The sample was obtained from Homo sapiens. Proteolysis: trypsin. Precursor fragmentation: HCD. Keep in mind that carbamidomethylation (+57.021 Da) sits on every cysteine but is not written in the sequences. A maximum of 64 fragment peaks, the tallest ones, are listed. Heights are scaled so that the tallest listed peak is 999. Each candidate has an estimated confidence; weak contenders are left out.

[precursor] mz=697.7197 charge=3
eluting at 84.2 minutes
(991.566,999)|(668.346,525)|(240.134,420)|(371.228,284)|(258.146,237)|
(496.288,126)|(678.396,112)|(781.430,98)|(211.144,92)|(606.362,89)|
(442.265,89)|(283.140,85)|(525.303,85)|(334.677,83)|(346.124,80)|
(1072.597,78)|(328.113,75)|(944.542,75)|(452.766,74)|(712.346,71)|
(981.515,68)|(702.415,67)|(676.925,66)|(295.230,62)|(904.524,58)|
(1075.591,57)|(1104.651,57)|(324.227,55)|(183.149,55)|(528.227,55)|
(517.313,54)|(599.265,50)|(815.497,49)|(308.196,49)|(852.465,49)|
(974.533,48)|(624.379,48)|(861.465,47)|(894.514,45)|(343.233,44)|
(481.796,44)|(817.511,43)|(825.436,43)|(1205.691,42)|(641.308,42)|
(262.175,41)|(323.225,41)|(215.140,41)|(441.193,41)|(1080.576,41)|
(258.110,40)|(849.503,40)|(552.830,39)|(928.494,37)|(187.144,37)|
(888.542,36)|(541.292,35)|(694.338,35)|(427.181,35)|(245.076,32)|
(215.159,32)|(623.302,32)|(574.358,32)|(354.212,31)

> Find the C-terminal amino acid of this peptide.
Arginine, i.e. R.

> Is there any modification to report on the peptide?
Yes, it carries carbamylation on the N-terminus.

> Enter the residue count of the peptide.
Residues: 19.

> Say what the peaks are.
y6+ 668.346, y6++ 334.677, y7+ +L 781.430, y8+ +L 894.514, y9+ +P 991.566, y9++ 496.288, y10+ +I 1104.651, y10++ 552.830, y11+ +T 1205.691, b2+ +[Carbamyl]-TL 258.146, b3+ +L 371.228, b4+ +A 442.265, y9-NH3+ 974.533, b2-H2O+ 240.134, b5-H2O+ 525.303, a3+ 343.233, int IP-CO 183.149, int TI-CO 187.144, int IP 211.144, int TI 215.140, int DE 245.076, int IPL 324.227, int DET-H2O 328.113, int DET 346.124

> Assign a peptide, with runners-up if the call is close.
[Carbamyl]-TLLATVDETIPLLPASTHR (secure)

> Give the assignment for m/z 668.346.
The peak at m/z 668.346 is y6+: the last 6 residues (PASTHR), charge 1+.

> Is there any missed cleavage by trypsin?
Zero missed sites.

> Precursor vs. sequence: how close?
Calculated m/z: 697.7197; error: 0.0 ppm.